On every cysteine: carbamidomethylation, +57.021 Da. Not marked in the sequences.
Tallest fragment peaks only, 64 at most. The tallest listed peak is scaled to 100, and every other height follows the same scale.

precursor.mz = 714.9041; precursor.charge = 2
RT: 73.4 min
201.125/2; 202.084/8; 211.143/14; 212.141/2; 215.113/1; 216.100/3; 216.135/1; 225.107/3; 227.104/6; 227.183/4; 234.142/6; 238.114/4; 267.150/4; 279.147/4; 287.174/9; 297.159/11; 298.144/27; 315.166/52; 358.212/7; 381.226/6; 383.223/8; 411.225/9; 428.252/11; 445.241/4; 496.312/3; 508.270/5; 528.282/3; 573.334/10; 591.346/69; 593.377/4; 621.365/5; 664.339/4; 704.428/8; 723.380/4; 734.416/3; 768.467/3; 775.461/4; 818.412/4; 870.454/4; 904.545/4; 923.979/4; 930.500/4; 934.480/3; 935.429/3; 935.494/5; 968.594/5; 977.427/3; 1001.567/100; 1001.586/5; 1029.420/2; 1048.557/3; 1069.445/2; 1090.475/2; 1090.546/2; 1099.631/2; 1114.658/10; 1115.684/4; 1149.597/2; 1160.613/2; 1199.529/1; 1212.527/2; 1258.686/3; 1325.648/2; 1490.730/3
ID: NSLLPEAIPLFSK 0.99
Modifications: none
Molecular formula: C67H109N15O19
Calculated monoisotopic mass: 1427.8024 Da
Precursor mass error: -6.1 ppm
Bonds covered: 7 of 12
Observed mass: 1427.794 Da
Order not fixed by the main ion series: N1-S2, P5-E6, P9-F11, S12-K13
Ions assigned: 234.142 [y2]; 591.346 [y5]; 704.428 [y6]; 775.461 [y7]; 1001.567 [y9]; 1114.658 [y10]; 202.084 [b2]; 315.166 [b3]; 428.252 [b4]; 216.135 [y2-H2O]; 573.334 [y5-H2O]; 297.159 [b3-H2O]; 298.144 [b3-NH3]; 411.225 [b4-NH3]; 508.270 [b5-NH3]; 287.174 [a3]; 211.143 [int. LP]; 227.104 [int. PE]; 358.212 [int. PLF]; 445.241 [int. PLFS]

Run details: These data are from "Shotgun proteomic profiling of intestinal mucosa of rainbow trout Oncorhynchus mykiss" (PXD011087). Organism: Oncorhynchus mykiss. Recorded for this sample: material: posterior intestinal mucosa; treatment: mock exposure (sterile tryptic soya broth); time: 3 days post exposure; extract: FASP tryptic digest. Protein digestion was performed with trypsin. MS/MS acquired on TripleTOF 5600.